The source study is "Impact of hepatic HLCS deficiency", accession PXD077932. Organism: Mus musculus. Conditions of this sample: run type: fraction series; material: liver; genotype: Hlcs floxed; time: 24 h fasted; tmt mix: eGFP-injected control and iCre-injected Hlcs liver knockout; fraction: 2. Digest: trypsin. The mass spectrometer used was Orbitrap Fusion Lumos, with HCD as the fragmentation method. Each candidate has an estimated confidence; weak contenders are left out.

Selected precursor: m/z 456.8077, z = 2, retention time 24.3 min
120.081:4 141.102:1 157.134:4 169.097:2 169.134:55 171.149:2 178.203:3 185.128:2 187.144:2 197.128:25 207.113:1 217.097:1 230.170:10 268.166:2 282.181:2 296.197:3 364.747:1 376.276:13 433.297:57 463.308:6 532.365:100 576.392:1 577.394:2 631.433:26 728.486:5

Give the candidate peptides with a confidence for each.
{"LAPVVGK[TMT6plex]": 0.98}

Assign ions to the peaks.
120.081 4 unassigned
141.102 1 AP-CO internal
157.134 4 a2
169.097 2 AP internal
169.134 55 PV-CO internal
171.149 2 unassigned
178.203 3 unassigned
185.128 2 b2
187.144 2 unassigned
197.128 25 PV internal
207.113 1 unassigned
217.097 1 unassigned
230.170 10 cleaved tag
268.166 2 APV internal
282.181 2 b3
296.197 3 PVV internal
364.747 1 y5(2+)
376.276 13 y1
433.297 57 y2
463.308 6 unassigned
532.365 100 y3
576.392 1 unassigned
577.394 2 unassigned
631.433 26 y4
728.486 5 y5

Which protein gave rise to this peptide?
Peroxisomal sarcosine oxidase (Pipox, Q9D826), residues 353 to 359.